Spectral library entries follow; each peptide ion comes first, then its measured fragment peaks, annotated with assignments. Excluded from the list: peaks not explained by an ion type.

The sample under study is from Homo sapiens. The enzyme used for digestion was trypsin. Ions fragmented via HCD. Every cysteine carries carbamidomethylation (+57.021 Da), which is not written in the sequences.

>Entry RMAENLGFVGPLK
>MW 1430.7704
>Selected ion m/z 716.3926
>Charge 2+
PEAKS
(102.055,0.063) (Imm-E); (104.053,0.056) (Imm-M); (120.081,0.435) (Imm-F)
(127.087,0.111) (int(GP-CO)); (129.102,0.587) (y1-H2O+); (130.086,0.364) (y1-NH3+)
(147.112,0.690) (y1+); (155.081,0.288) (int(GP)); (183.149,0.207) (int(PL-CO))
(211.144,0.118) (int(PL)); (260.196,0.100) (y2+); (268.166,0.109) (int(GPL))
(339.239,0.092) (y3-H2O+); (357.249,0.527) (y3+); (386.692,0.069) (b7++)
(396.261,0.045) (y4-H2O+); (414.270,1.000) (y4+); (460.224,0.119) (b8++)
(488.226,0.107) (b4+); (509.762,0.062) (b9++); (513.340,0.269) (y5+)
(538.273,0.076) (b10++); (602.270,0.075) (b5+); (660.407,0.061) (y6+)
(707.381,0.045) (parent-H2O++); (707.881,0.315) (parent-NH3++); (755.353,0.046) (b7-NH3+)
(772.375,0.345) (b7+); (891.446,0.196) (a8+); (919.443,0.476) (b8+)
(990.517,0.489) (a9+); (1018.512,0.517) (b9+); (1047.538,0.099) (a10+)
(1075.532,0.916) (b10+); (1257.672,0.195) (y12-H2O+); (1275.674,0.053) (y12+)
(1285.671,0.228) (b12+)
Reliability: 99%